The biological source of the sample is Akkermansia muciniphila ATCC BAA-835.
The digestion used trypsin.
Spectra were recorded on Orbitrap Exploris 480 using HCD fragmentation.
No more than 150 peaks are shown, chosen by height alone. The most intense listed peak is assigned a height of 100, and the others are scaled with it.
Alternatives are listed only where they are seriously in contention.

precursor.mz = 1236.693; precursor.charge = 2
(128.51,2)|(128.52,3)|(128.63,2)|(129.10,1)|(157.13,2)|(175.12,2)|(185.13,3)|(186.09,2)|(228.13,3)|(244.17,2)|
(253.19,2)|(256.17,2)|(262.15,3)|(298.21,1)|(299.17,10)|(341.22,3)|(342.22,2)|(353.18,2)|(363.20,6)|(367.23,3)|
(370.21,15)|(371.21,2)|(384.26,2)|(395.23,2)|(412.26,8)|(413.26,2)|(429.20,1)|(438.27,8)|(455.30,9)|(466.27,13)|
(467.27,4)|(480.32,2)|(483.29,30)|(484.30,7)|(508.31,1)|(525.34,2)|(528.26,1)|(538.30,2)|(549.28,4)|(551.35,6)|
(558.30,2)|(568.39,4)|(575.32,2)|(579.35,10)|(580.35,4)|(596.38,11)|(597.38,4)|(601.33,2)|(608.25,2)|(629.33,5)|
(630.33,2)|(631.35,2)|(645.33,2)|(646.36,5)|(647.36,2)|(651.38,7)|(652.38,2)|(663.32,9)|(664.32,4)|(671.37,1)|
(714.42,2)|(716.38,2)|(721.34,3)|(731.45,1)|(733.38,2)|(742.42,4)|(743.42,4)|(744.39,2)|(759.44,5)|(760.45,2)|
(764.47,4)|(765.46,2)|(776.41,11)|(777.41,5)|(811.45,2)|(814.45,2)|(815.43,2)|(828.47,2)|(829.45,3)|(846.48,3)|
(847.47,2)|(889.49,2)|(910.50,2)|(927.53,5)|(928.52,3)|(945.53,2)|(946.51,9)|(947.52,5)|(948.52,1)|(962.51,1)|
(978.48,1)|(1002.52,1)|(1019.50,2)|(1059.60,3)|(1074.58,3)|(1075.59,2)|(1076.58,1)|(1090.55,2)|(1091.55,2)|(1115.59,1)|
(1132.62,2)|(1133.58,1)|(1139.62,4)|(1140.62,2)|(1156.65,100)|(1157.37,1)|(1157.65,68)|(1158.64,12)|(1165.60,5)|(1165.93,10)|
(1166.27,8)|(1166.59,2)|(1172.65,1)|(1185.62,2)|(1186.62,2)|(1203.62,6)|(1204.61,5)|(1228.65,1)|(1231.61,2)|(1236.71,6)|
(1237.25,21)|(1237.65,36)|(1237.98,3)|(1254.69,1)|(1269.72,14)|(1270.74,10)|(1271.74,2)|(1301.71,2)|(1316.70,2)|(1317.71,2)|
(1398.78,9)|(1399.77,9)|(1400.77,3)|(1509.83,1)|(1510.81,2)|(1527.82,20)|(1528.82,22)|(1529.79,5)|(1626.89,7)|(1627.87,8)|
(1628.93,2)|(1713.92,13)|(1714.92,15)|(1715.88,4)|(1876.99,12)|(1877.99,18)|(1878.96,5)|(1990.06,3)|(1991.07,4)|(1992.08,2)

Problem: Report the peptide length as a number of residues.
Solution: It contains 22 residues.

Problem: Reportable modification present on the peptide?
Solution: Modifications to report: none.

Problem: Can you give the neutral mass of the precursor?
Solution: The neutral mass is 2471.371 Da, from (m/z − 1.00728) × 2.

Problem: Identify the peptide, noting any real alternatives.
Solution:
* AIANLIYSVEEIPLGIINWTSR: 90%

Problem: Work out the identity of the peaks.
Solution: 175.12 = y(1); 262.15 = y(2); 363.20 = y(3); 549.28 = y(4); 663.32 = y(5); 776.41 = y(6); 889.49 = y(7); 946.51 = y(8); 1059.60 = y(9); 1156.65 = y(10); 1269.72 = y(11); 1398.78 = y(12); 1527.82 = y(13); 1626.89 = y(14); 1713.92 = y(15); 1876.99 = y(16); 1990.06 = y(17); 185.13 = b(2); 256.17 = b(3); 370.21 = b(4); 483.29 = b(5); 596.38 = b(6); 759.44 = b(7); 846.48 = b(8); 945.53 = b(9); 1074.58 = b(10); 1203.62 = b(11); 1316.70 = b(12); 1139.62 = y(10)-NH3; 353.18 = b(4)-NH3; 466.27 = b(5)-NH3; 579.35 = b(6)-NH3; 742.42 = b(7)-NH3; 828.47 = b(8)-H2O; 829.45 = b(8)-NH3; 927.53 = b(9)-H2O; 928.52 = b(9)-NH3; 1185.62 = b(11)-H2O; 1509.83 = b(14)-NH3; 157.13 = a(2); 342.22 = a(4); 455.30 = a(5); 568.39 = a(6); 731.45 = a(7); 186.09 = internal AN; 228.13 = internal NL; 299.17 = internal IAN; 341.22 = internal NLI; 412.26 = internal IANL; 371.21 = b(4) iso1; 413.26 = internal IANL iso1; 467.27 = b(5)-NH3 iso1; 484.30 = b(5) iso1; 580.35 = b(6)-NH3 iso1; 597.38 = b(6) iso1; 664.32 = y(5) iso1; 743.42 = b(7)-NH3 iso1; 760.45 = b(7) iso1; 777.41 = y(6) iso1; 947.52 = y(8) iso1; 948.52 = y(8) iso2; 1075.59 = b(10) iso1; 1140.62 = y(10)-NH3 iso1; 1157.65 = y(10) iso1; 1158.64 = y(10) iso2; 1186.62 = b(11)-H2O iso1; 1204.61 = b(11) iso1; 1270.74 = y(11) iso1; 1271.74 = y(11) iso2; 1317.71 = b(12) iso1; 1399.77 = y(12) iso1; 1400.77 = y(12) iso2; 1528.82 = y(13) iso1; 1714.92 = y(15) iso1; 1877.99 = y(16) iso1; 1991.07 = y(17) iso1; 1992.08 = y(17) iso2

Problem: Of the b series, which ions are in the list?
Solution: b2, b3, b4, b5, b6, b7, b8, b9, b10, b11 and b12.

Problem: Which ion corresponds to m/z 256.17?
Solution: The signal at m/z 256.17 is annotated b(3): the first 3 residues (AIA), charge 1+.

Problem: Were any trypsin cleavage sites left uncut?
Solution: No site was missed.

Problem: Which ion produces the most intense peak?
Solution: At m/z 1156.65: y(10), corresponding to the last 10 residues (PLGIINWTSR), charge 1+.